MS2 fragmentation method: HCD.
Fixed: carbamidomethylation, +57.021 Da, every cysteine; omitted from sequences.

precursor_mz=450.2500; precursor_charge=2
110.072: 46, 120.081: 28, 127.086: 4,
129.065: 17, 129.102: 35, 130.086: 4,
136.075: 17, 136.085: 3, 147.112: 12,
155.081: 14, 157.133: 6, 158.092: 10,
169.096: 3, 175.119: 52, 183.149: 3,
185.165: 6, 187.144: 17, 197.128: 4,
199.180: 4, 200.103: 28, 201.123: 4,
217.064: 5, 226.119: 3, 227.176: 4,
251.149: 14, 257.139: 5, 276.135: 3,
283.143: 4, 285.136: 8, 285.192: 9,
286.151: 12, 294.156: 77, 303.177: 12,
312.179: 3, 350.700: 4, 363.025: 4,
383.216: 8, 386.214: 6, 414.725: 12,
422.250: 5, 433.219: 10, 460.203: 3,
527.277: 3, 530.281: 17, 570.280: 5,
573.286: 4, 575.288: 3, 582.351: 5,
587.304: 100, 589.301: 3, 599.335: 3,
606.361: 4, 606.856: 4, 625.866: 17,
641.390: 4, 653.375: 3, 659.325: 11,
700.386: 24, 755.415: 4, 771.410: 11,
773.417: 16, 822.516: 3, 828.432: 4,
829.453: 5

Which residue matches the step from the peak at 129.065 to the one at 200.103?
Subtraction gives 71.038, which matches the residue mass of alanine (A) (71.037).

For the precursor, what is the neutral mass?
898.485 Da, i.e. (m/z − 1.00728) × 2.

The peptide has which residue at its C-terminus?
Arginine (R)

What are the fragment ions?
  175.119 y1 +R
  303.177 y2 +Q
  587.304 y4 +HF
  294.156 y4++
  700.386 y5 +I
  350.700 y5++
  386.214 y6++ +A
  414.725 y7++ +G
  129.065 b2 +AG
  200.103 b3 +A
  158.092 y1-NH3
  286.151 y2-NH3
  433.219 y3-NH3
  570.280 y4-NH3
  251.149 internal IH
  257.139 internal HF-CO
  276.135 internal FQ
  285.136 internal HF
  110.072 immonium H
  120.081 immonium F

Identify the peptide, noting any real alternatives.
1. AGAIHFQR	90%

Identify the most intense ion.
Ion y4 is the peak at m/z 587.304: the last 4 residues (HFQR), charge 1+.